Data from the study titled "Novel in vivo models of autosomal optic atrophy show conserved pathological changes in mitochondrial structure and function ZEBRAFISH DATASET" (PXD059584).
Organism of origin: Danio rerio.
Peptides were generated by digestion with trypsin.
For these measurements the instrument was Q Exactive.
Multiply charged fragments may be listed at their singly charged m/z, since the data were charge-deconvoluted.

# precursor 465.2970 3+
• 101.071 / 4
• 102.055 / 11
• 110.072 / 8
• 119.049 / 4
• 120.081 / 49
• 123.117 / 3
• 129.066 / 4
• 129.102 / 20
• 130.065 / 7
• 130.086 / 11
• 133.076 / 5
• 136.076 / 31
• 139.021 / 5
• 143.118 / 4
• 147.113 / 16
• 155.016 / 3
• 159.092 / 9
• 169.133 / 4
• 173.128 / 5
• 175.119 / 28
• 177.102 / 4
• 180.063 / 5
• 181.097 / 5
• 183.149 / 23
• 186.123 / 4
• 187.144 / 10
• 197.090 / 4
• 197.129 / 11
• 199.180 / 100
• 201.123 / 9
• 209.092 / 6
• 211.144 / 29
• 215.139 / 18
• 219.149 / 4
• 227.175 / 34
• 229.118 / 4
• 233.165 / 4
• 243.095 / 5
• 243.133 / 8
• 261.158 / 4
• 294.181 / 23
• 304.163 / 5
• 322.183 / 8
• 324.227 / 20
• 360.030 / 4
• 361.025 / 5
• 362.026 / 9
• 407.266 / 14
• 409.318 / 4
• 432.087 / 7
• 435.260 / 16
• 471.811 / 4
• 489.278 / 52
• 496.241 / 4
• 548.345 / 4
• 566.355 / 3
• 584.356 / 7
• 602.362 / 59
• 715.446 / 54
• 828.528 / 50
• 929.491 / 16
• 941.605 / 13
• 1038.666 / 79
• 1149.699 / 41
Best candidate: LLEPLLLLGKER
Chance of being right: 99%
PTMs: none
Molecular formula: C65H116N16O17
Mass error: -0.9 ppm
Share of listed intensity explained: 64%
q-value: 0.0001
From protein: Small ribosomal subunit protein uS9 (rps16, Q1LWH1)
Order not fixed by the main ion series: G9-K10
Assigned peaks:
102.055: imm. E
175.119: y1
183.149: int PL-28
186.123: int GK
199.180: a2
211.144: int PL
215.139: int LE-28
227.175: b2
243.133: int LE
304.163: y2
324.227: int PLL
435.260: b4-18
489.278: y4
548.345: b5-18
566.355: b5
584.356: y10^2
602.362: y5
715.446: y6
828.528: y7
941.605: y8
1038.666: y9
1149.699: y10-18